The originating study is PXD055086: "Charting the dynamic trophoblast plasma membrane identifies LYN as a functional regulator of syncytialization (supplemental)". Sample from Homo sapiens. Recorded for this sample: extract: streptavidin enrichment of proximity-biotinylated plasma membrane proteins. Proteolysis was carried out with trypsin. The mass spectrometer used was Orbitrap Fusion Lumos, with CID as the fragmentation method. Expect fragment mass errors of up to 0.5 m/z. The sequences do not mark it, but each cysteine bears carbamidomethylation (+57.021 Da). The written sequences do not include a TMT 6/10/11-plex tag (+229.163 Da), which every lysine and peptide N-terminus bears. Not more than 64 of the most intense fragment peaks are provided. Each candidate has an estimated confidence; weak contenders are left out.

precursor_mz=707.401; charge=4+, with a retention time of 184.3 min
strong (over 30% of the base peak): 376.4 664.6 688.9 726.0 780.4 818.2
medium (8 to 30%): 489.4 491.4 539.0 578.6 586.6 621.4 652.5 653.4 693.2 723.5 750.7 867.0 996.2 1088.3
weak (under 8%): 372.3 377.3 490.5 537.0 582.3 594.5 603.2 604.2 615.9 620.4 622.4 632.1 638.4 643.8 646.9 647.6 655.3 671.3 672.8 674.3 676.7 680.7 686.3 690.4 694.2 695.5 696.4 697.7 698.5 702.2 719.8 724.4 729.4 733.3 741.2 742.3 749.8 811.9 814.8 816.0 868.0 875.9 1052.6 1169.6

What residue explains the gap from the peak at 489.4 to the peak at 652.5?
The gap equals 163.1 and corresponds to tyrosine (Y), which has a residue mass of 163.1.

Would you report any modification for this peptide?
Yes. To be listed: oxidation on M5.

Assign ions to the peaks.
  376.4 y_1
  377.3 y_1 isotope
  489.4 y_2
  490.5 y_2 isotope
  539.0 b_7^2 or y_7-18^2
  652.5 y_3
  653.4 y_3 isotope
  723.5 y_4
  724.4 y_4 isotope
  867.0 b_11^2 or y_11-18^2
  996.2 b_13^2
  1052.6 b_14^2
  1088.3 b_15^2

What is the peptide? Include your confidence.
TDLEM[+15.9949]QIEGLKEELAYLK (prob. 99%)